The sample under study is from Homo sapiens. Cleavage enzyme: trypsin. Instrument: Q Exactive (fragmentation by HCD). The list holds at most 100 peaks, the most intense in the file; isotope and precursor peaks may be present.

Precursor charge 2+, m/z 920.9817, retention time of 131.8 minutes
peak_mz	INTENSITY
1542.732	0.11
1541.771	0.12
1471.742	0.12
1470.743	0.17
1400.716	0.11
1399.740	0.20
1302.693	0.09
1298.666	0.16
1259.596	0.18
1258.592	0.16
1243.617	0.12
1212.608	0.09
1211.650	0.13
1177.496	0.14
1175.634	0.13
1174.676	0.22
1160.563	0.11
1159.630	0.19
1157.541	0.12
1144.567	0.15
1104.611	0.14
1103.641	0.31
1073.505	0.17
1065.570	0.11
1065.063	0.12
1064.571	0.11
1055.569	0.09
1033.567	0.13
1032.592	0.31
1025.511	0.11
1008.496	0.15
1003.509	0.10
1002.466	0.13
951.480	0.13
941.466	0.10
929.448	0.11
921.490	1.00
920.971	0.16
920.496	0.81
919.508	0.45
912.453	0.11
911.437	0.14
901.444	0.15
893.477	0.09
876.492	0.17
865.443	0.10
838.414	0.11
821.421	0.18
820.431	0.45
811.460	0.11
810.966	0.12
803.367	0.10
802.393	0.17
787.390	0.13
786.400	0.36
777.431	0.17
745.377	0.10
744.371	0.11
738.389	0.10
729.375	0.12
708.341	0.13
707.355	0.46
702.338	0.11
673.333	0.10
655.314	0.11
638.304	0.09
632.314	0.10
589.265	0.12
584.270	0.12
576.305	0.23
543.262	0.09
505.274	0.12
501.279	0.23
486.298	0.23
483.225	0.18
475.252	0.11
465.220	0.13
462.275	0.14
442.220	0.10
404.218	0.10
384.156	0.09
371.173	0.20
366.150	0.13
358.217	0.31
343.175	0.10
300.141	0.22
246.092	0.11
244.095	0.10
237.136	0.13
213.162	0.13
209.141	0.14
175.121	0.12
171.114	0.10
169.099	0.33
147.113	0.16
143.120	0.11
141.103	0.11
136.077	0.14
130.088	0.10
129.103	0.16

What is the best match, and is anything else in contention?
PAMAATSFILMTTFPNK, 99%

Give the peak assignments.
y_1 +K (147.113); y_4 +FPN (505.274); y_7 +MTT (838.414); y_8 +L (951.480); y_9 +I (1064.571); y_10 +F (1211.650); y_11 +S (1298.666); y_12 +T (1399.740); y_13 +A (1470.743); b_2 +PA (169.099); b_3 +M (300.141); b_4 +A (371.173); b_5 +A (442.220); b_6 +T (543.262); b_10 (1003.509); y_1-H2O (129.103); y_1-NH3 (130.088); a_2 (141.103); precursor-NH3 2+ (912.453); precursor 2+ (920.971); y_9 isotope (1065.570); y_13 isotope (1471.742)

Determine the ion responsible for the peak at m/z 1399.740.
The signal at m/z 1399.740 is annotated y_12: the last 12 residues (TSFILMTTFPNK), charge 1+.

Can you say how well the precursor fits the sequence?
The mass error is +12.2 ppm, as the calculated m/z is 920.9704.

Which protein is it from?
NSFL1 cofactor p47 (NSFL1C, Q9UNZ2), residues 330 to 346.